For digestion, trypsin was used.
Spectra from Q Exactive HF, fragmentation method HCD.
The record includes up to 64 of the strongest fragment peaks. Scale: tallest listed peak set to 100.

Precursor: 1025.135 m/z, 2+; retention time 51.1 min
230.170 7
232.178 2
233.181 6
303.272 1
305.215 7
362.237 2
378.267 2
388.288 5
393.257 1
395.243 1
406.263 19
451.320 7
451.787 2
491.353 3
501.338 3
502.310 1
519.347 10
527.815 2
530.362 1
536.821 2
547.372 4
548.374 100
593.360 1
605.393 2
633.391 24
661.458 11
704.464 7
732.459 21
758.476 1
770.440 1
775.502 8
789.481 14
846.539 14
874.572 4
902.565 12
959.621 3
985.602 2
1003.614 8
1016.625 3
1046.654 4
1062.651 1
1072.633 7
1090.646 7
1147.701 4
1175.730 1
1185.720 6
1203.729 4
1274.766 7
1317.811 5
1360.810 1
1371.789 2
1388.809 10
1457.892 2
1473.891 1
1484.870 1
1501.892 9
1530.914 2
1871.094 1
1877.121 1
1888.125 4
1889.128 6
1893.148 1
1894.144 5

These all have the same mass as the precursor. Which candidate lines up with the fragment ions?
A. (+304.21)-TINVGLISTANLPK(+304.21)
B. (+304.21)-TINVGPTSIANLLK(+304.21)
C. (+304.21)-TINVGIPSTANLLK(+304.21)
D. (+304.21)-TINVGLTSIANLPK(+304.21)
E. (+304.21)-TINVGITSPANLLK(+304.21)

Chosen: D ((+304.21)-TINVGLTSIANLPK(+304.21)). Match counts for b and y ions: 18 for A, 8 for B, 10 for C, 22 for D and 14 for E.

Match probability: 0.99
Marked peaks:
- y2, 548.374
- b3, 633.391
- b4, 732.459
- b1, 406.263
- b5, 789.481
- y5, 846.539
- b6, 902.565
- y3, 661.458
- b11, 1388.809
- b2, 519.347
- b12, 1501.892
- y4, 775.502
- b7, 1003.614
- b8, 1090.646
- a4, 704.464
- b8-H2O, 1072.633
- y1, 451.320
- b10, 1274.766
- whole tag, 305.215
- b9-H2O, 1185.720
- y10, 1317.811
- b9, 1203.729
- y7, 1046.654
- y8, 1147.701
- a6, 874.572
- y6, 959.621
- a2, 491.353
- precursor-NH3^2+, 1016.625
- b2-H2O, 501.338
- a3, 605.393
- a1, 378.267
- b7-H2O, 985.602
- y12, 1530.914
- b11-NH3, 1371.789
- b12-NH3, 1484.870
- a11, 1360.810
- a9, 1175.730
- a12, 1473.891
- a8, 1062.651
- y4-NH3, 758.476
- y2-H2O, 530.362